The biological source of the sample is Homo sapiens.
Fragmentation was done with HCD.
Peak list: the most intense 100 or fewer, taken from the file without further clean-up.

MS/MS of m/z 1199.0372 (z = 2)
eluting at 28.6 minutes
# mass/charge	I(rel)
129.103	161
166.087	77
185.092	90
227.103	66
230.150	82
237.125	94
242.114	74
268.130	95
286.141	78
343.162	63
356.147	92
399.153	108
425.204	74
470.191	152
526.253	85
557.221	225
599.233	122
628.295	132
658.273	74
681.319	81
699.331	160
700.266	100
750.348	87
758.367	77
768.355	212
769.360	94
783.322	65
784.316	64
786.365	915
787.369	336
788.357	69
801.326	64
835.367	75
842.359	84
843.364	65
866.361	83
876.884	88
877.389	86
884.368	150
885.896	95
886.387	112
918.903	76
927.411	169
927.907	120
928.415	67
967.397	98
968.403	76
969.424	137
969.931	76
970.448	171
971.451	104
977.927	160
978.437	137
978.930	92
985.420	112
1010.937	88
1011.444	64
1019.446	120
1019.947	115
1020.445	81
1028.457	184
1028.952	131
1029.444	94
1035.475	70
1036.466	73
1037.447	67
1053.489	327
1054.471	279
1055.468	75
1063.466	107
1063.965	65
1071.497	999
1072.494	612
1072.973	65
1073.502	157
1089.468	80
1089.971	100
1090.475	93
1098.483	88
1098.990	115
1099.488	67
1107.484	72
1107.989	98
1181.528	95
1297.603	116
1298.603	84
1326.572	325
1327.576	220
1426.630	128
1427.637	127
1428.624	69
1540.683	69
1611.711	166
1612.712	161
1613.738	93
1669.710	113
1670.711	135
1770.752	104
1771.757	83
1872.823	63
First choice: KTPEGDASPSTPEENETTTTSAF, near certain
Mods: none
Elemental formula: C99H153N25O44
Precursor error: +4.0 ppm
Intensity explained: 73%
Source protein: PIN2/TERF1-interacting telomerase inhibitor 1 (PINX1, Q96BK5)
Residues: 154-176
Measured neutral mass: 2396.060 Da
Matched peaks:
* 1071.497 = b11
* 786.365 = b8
* 1072.494 = b11 isotope
* 787.369 = b8 isotope
* 1053.489 = b11-H2O
* 1326.572 = y12
* 1054.471 = b11-NH3
* 557.221 = PEGDAS internal
* 1327.576 = y12 isotope
* 768.355 = b8-H2O
* 1028.457 = b20-H2O^2+
* 970.448 = b10
* 927.411 = b18-H2O^2+
* 1611.711 = y15
* 1612.712 = y15 isotope
* 699.331 = b7
* 977.927 = b19-H2O^2+
* 1073.502 = b11 2nd isotope
* 470.191 = PEEN internal
* 978.437 = b19-H2O^2+ isotope
* 1670.711 = b16 isotope
* 628.295 = b6
* 1028.952 = b20-H2O^2+ isotope
* 1426.630 = b14
* 1427.637 = b14 isotope
* 599.233 = PEENE internal
* 927.907 = b18-H2O^2+ isotope
* 1297.603 = b13
* 1669.710 = b16
* 399.153 = PEGD internal
* 971.451 = b10 isotope
* 1770.752 = b17
* 1107.989 = b22-H2O^2+ isotope
* 885.896 = b17^2+
* 268.130 = PST-H2O internal
* 237.125 = y2
* 769.360 = b8-H2O isotope
* 356.147 = PEE internal
* 978.930 = b19-H2O^2+ 2nd isotope
* 185.092 = SP internal
* 876.884 = b17-H2O^2+
* 877.389 = b17-H2O^2+ isotope
* 526.253 = y5
* 1298.603 = b13 isotope
* 1771.757 = b17 isotope
* 230.150 = b2
* 681.319 = b7-H2O
* 286.141 = PST internal
* 166.087 = y1
* 758.367 = a8
* 835.367 = b16^2+
* 1055.468 = b11-NH3 isotope
* 425.204 = y4
* 1107.484 = b22-H2O^2+
* 1540.683 = b15
* 1037.447 = b20^2+
* 928.415 = b18-H2O^2+ 2nd isotope
* 227.103 = PE internal
* 343.162 = ASPS internal